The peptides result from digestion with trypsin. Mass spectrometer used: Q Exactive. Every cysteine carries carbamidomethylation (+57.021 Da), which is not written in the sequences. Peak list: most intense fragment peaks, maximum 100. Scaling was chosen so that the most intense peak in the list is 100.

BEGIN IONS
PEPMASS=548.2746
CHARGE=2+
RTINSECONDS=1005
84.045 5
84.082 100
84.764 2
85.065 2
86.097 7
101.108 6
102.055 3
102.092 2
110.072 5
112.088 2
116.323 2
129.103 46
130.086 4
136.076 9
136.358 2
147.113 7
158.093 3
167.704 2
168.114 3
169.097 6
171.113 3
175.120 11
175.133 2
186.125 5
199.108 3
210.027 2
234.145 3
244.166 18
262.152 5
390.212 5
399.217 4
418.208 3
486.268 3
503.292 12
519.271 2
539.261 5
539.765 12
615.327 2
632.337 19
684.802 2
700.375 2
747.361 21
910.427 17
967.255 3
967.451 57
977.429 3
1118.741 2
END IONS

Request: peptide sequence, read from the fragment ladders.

For the precursor at m/z 548.2746 in charge state 2+, the neutral mass is 1094.535 Da.

The y ions, taken from the C-terminus, build up from water plus a proton (19.018):
y1 175.120: +156.102 = R
y2 262.152: +87.032 = S
y3 390.212: +128.060 = Q
y4 503.292: +113.080 = L/I
y5 632.337: +129.045 = E
y6 747.361: +115.024 = D
y7 910.427: +163.066 = Y
y8 967.451: +57.024 = G
Gap from the last y ion to MH+: 128.09 = K

The spectrum matches KGYDELQSR, whose calculated mass is 1094.536 Da. Telling L from I takes more than these masses.

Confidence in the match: 0.99
Interpreted peaks:
175.120 y(1)+
262.152 y(2)+
390.212 y(3)+
503.292 y(4)+
632.337 y(5)+
747.361 y(6)+
910.427 y(7)+
967.451 y(8)+
186.125 b(2)+
158.093 y(1)-NH3+
486.268 y(4)-NH3+
168.114 b(2)-H2O+
169.097 b(2)-NH3+
101.108 a(1)+
539.765 precursor-NH3++
84.045 imm. E-H2O
84.082 imm. K-NH3
86.097 imm. L/I
102.055 imm. E
112.088 imm. R-NH3
136.076 imm. Y